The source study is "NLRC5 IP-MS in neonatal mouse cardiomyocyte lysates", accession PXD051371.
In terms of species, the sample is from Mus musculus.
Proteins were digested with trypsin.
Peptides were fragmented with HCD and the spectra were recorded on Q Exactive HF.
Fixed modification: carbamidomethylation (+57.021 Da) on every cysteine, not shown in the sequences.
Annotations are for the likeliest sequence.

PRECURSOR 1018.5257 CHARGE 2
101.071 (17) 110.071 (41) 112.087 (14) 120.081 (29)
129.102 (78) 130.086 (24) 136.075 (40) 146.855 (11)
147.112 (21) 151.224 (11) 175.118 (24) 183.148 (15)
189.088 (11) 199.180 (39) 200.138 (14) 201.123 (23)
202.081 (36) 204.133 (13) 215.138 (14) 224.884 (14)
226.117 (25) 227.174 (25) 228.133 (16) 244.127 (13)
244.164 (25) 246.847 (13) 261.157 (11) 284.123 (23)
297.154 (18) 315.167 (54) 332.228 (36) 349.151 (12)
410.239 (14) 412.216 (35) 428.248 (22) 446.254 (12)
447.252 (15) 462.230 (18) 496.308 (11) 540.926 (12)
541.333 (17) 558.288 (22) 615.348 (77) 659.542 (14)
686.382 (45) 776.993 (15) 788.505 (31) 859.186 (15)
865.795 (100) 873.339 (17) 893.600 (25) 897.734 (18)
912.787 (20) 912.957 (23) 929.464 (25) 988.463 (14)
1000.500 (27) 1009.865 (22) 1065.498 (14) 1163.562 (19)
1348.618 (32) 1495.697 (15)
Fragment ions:
- 147.11: y1+
- 204.13: y2+
- 332.23: y3+
- 447.25: y4+
- 615.35: y6+
- 686.38: y7+
- 929.46: y10+
- 1000.50: y11+
- 1163.56: y12+
- 1495.70: y15+
- 227.17: b2+
- 428.25: b4+
- 541.33: b5+
- 129.10: y1-H2O+
- 130.09: y1-NH3+
- 410.24: b4-H2O+
- 199.18: a2+
- 284.12: int DAP
- 297.15: int LSN-H2O
- 315.17: int LSN
- 349.15: int ANY
- 412.22: int PADK
- 462.23: int SNLF
- 120.08: imm(F)
- 136.08: imm(Y)
Candidate: LLSNLFANYAGADAPADKGK, confident
Modifications: none; Elemental formula: C91H142N24O29; Calculated monoisotopic mass: 2035.0375 Da; Precursor error: -0.3 ppm; Matched intensity: 49%; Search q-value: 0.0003; Source protein: Myosin-7 (Myh7, Q91Z83); Position in protein: 616-635; Organism: Mus musculus; Neutral mass: 2035.037 Da; Residues the ladder does not order: S3-N4, F6-N8, G11-D13, P15-A16